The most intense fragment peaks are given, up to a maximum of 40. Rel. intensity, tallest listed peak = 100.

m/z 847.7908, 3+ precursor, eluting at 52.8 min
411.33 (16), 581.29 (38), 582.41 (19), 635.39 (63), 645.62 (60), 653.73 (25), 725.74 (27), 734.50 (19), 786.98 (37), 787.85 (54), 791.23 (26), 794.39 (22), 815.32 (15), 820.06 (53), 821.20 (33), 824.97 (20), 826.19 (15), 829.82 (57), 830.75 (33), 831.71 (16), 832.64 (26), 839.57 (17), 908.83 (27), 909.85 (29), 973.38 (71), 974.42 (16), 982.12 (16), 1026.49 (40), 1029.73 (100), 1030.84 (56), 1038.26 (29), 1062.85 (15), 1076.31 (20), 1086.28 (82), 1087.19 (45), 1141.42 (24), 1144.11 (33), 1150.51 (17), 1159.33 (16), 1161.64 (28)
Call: QGALLLEQDGIIKPWM[Oxidation]GGEISLR with an M+1 precursor
ID confidence: 0.65
Could also be: QGALLLEQ[Deamidated]DGIIKPWM[Oxidation]GGEISLR (prob. 0.15); Q[Deamidated]GALLLEQDGIIKPWM[Oxidation]GGEISLR (prob. 0.05)
Protein match: Bifunctional ligase/repressor BirA (birA, P06709) | Residues: 295-317 | Protein's organism: Escherichia coli | Measured neutral mass: 2540.351 Da (M+1 peak)
Interpreted peaks (first sequence): [(1029.73, "y18++"), (1086.28, "y19++"), (973.38, "y17++"), (645.62, "y11++"), (581.29, "y10++"), (786.98, "y14++"), (1161.64, "y10"), (908.83, "y16++")]

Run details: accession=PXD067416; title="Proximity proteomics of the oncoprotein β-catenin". Species: Homo sapiens. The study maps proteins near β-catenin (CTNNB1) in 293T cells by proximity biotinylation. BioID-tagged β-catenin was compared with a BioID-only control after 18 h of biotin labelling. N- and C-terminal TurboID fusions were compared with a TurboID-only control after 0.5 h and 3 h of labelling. The sample: strain: HEK293T; material: cells, streptavidin pull-down of biotinylated proteins; treatment: biotin; dose: 50 µM biotin; time: 18 h biotin labelling; medium: DMEM with 10% fetal bovine serum. The protease here was trypsin. The spectra come from LTQ Orbitrap Velos, and fragmentation was by CID. Expect fragment mass errors of up to 0.5 m/z.